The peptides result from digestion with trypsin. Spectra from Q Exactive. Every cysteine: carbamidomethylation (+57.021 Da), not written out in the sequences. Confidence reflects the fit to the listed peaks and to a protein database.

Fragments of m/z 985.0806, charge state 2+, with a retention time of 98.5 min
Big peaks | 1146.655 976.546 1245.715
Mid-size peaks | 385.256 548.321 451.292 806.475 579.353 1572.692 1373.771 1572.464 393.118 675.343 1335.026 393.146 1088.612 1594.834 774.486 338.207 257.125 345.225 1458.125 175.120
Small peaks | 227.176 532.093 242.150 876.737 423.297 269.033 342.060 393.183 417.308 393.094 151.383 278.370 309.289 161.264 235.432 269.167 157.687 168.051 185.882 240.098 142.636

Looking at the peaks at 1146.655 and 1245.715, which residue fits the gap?
A difference of 99.060 is observed; it matches valine (V), residue mass 99.068.

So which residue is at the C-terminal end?
Arginine, symbol R.

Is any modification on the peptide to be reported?
None to report.

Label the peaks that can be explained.
175.12: y1 +R
385.26: y3 +PL
548.32: y4 +Y
774.49: y6 +LL
976.55: y8 +SD
1146.66: y10 +GI
1245.72: y11 +V
1373.77: y12 +Q
242.15: b2 +QI
338.21: b3-NH3
451.29: b4-NH3
579.35: b5-NH3
806.48: b7-NH3
227.18: internal-IL
257.13: internal-QQ

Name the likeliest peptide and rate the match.
QILLQQVGISDLLYPLR
Estimated confidence: 0.99

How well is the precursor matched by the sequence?
The theoretical value, m/z 985.0777, yields a relative error of +3.0 ppm.